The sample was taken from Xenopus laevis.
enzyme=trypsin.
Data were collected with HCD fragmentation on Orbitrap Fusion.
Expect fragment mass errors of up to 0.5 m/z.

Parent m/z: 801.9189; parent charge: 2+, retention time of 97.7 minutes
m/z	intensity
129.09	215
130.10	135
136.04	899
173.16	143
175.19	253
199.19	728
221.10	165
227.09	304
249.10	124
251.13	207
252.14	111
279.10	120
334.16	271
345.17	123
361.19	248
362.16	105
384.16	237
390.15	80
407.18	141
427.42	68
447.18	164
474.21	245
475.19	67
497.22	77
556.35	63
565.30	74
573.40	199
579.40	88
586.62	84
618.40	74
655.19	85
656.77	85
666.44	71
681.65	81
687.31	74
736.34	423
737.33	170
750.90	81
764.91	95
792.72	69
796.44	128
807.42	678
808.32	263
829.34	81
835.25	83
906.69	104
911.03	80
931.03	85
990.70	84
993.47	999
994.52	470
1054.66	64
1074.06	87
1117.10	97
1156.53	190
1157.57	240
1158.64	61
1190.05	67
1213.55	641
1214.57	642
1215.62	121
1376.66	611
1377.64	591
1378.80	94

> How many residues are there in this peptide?
Its length is 13 residues.

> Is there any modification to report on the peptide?
The answer is no.

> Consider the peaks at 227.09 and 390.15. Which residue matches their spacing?
The gap amounts to 163.06; the matching residue is tyrosine (Y) at residue mass 163.06.

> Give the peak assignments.
y1+: 175.19
y3+: 361.19
y4+: 474.21
y5+: 573.40
y6+: 736.34
y7+: 807.42
y8+: 993.47
y8++: 497.22
y9+: 1156.53
y10+: 1213.55
y11+: 1376.66
b2+: 227.09
b3+: 390.15
b4+: 447.18
b6+: 796.44
y5-NH3+: 556.35
a2+: 199.19
immonium Y: 136.04
y4+ iso1: 475.19
y6+ iso1: 737.33
y7+ iso1: 808.32
y8+ iso1: 994.52
y11+ iso1: 1377.64

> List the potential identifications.
LLYGYWAYVLGER
ID confidence: 0.99

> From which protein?
NADH dehydrogenase [ubiquinone] 1 alpha subcomplex subunit 10, mitochondrial (ndufa10.L, A0A8J1LSD2), residues 32 to 44; it is shared, with other genes numbering 1.

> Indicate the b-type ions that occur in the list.
b2, b3, b4 and b6.

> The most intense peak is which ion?
The signal at m/z 993.47 is annotated y8+: the last 8 residues (WAYVLGER), charge 1+.